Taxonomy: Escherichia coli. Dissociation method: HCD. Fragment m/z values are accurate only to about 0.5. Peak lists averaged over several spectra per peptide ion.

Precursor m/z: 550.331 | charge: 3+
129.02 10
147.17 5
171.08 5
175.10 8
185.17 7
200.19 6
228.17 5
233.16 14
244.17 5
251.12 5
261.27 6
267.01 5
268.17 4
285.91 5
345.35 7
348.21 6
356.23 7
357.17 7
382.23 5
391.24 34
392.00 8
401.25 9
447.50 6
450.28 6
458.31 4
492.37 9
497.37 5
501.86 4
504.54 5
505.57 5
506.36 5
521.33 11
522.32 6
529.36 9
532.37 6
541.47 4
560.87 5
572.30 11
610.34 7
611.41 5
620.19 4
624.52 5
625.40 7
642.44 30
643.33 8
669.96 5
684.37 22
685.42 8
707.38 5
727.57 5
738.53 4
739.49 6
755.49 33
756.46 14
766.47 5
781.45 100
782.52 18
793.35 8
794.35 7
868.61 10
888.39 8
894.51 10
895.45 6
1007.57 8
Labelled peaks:
y1 +R	175.10
y3 +FK	450.28
y4 +A	521.33
y5 +Y	684.37
y6 +P	781.45
y6(2+)	391.24
y7 +L	894.51
y8 +L	1007.57
y8(2+)	504.54
y9(2+) +I	560.87
b2 +KD	244.17
b4 +TL	458.31
b5 +A	529.36
b6 +I	642.44
b7 +L	755.49
b8 +L	868.61
b13(3+)	492.37
b6-17	625.40
b6+i	643.33
y5+i	685.42
b7+i	756.46
y6+i	782.52
y7+i	895.45
Rank 1: KDTLAILLPYAFKR
Posterior probability: 0.99
Elemental formula: C79H129N19O19; Theoretical neutral mass: 1647.9712 Da; Intensity explained: 59%; Backbone bonds with an ion: 10 of 13